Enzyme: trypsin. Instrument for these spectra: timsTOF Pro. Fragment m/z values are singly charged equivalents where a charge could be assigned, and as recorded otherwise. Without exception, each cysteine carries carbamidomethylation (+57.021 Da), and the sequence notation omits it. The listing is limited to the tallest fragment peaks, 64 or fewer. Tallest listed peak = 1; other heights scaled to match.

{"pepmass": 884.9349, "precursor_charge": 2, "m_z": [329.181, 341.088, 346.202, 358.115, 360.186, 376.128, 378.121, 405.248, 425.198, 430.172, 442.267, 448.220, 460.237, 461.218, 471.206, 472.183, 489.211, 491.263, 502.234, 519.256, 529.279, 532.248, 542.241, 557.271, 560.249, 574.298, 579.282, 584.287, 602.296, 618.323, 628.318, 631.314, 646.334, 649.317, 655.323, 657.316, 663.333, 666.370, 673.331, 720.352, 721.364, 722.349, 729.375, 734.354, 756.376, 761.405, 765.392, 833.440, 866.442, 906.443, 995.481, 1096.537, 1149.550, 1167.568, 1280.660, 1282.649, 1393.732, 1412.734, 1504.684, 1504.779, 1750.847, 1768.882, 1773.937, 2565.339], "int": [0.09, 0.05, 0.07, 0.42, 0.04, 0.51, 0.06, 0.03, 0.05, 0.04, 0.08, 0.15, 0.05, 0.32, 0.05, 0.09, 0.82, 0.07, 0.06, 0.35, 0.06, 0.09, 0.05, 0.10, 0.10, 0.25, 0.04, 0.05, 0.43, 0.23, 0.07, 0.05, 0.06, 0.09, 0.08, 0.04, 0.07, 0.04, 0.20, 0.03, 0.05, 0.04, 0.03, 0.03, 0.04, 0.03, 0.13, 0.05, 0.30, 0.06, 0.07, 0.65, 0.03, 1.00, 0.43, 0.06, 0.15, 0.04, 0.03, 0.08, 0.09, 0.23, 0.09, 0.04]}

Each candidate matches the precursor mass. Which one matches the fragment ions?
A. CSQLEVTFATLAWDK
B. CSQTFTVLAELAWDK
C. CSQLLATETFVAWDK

Answer C: CSQLLATETFVAWDK. The b and y ions that match come to 7 for A, 5 for B and 16 for C.

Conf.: near certain, 99%
Assigned peaks: SQL internal at 329.181, b3-H2O at 358.115, b3 at 376.128, SQLL internal at 442.267, y3 at 448.220, a4 at 461.218, b4-H2O at 471.206, b4-NH3 at 472.183, b4 at 489.211, y4-NH3 at 502.234, y4 at 519.256, a5 at 574.298, y10++ at 584.287, b5 at 602.296, y5 at 618.323, b6-H2O at 655.323, b6 at 673.331, b7-H2O at 756.376, y13++ at 761.405, y6 at 765.392, y7 at 866.442, y8 at 995.481, y9 at 1096.537, y10-H2O at 1149.550, y10 at 1167.568, y11 at 1280.660, y12 at 1393.732, y13-NH3 at 1504.779